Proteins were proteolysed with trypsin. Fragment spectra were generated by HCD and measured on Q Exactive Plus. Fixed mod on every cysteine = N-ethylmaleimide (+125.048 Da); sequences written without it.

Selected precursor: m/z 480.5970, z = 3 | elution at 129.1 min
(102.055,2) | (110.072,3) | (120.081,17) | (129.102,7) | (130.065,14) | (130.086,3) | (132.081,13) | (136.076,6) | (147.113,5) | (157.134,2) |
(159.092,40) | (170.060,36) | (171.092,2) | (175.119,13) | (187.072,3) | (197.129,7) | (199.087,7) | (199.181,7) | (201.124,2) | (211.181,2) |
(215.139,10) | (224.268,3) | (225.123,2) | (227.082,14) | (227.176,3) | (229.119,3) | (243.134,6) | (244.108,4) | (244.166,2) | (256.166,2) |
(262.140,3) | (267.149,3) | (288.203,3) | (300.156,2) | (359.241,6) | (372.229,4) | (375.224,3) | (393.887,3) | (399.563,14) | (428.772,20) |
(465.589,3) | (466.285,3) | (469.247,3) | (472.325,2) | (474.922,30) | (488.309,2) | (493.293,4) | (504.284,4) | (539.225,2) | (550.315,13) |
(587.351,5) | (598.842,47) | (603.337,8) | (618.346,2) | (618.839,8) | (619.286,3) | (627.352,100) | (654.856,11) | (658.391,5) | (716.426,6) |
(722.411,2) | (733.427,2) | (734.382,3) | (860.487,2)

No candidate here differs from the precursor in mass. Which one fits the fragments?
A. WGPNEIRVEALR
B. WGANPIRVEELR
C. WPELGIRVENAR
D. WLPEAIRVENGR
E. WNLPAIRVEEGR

Candidate A, WGPNEIRVEALR. Matches (b and y ions) = 11 for A, 5 for B, 2 for C, 2 for D and 2 for E.

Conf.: very high
Ions assigned:
  175.119 y1
  288.203 y2
  359.241 y3
  587.351 y5
  372.229 y6(2+)
  428.772 y7(2+)
  493.293 y8(2+)
  550.315 y9(2+)
  598.842 y10(2+)
  399.563 y10(3+)
  627.352 y11(2+)
  244.108 b2
  618.346 y11-H2O(2+)
  618.839 y11-NH3(2+)
  474.922 prec-NH3(3+)
  201.124 int VE-CO
  215.139 int EI-CO
  225.123 int EI-H2O
  229.119 int VE
  243.134 int EI
  300.156 int VEA
  102.055 Imm-E
  159.092 Imm-W